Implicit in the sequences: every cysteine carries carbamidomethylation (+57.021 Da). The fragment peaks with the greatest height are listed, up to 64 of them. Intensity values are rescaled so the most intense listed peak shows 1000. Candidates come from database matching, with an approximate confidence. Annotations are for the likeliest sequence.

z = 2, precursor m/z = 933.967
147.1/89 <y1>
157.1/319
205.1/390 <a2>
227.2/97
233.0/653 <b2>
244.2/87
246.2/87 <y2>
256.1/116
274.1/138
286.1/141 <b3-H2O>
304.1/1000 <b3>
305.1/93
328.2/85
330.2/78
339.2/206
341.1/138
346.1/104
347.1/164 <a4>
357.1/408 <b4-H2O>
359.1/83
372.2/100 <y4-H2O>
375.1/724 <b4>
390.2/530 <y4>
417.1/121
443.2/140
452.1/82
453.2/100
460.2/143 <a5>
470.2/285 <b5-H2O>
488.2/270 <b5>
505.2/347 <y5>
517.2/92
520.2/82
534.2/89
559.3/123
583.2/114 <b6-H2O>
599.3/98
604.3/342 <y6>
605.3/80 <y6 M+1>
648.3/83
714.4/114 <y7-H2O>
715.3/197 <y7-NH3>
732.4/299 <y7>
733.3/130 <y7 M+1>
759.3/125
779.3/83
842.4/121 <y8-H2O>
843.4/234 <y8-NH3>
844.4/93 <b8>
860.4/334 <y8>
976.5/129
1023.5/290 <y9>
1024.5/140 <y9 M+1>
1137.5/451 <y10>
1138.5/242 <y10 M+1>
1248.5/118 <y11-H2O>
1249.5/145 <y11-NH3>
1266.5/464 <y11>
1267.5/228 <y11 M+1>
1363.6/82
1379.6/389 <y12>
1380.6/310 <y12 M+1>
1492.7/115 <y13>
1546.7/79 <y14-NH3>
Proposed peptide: TMAAILENYQQVDGSVK
Probability: 99%
Modified residues: none | Chemical formula: C80H131N21O28S | Calculated monoisotopic mass: 1865.9193 Da | Matched intensity: 78% | From protein: Serine--tRNA ligase (serS, Q10YR2) | Position in protein: 395-411 | Taxon: Trichodesmium erythraeum | Observed mass: 1865.919 Da | Order not fixed by the main ion series: T1-M2, G14-S15

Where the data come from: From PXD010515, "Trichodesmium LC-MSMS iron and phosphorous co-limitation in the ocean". The sample under study is from Trichodesmium erythraeum IMS101. Sample details: strain: IMS101. For digestion, trypsin was used. Data acquired on Orbitrap Fusion. Fragment masses are of low resolution, good to about 0.5 m/z.